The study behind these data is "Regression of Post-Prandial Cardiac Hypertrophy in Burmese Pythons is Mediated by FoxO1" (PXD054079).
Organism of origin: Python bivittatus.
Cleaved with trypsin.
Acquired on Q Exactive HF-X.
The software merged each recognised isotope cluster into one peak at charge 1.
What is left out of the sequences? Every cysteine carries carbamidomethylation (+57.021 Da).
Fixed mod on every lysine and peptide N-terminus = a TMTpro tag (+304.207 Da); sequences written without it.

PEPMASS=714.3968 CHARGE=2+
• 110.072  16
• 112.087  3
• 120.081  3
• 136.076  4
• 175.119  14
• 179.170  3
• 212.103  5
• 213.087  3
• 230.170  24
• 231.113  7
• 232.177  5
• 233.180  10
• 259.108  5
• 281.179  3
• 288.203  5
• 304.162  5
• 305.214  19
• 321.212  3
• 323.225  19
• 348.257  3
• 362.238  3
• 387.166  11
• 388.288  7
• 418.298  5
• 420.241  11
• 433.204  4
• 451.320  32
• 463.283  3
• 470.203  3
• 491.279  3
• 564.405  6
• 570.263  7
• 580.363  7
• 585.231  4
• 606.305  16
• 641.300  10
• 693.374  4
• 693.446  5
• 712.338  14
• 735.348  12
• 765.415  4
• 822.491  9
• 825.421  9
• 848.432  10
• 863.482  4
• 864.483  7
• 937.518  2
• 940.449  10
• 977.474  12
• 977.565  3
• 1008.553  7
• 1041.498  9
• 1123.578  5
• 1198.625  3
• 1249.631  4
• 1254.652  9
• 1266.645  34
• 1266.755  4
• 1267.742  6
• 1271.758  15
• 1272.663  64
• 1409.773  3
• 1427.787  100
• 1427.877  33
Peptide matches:
- DADELEK (confidence 0.99)
Mods: only the fixed ones; Formula: C49[13C]14H104N10[15N]4O22; Error: -0.7 ppm; Bonds covered: 6 of 6; Source protein: Spectrin alpha chain, non-erythrocytic 1 (SPTAN1, A0A9F2WB58); Neutral mass: 1426.779 Da
Assigned peaks:
305.21,intact tag
420.24,b1
451.32,y1
463.28,a2
491.28,b2
580.36,y2
606.31,b3
693.45,y3
735.35,b4
822.49,y4
848.43,b5
937.52,y5
977.47,b6
1008.55,y6
1427.79,p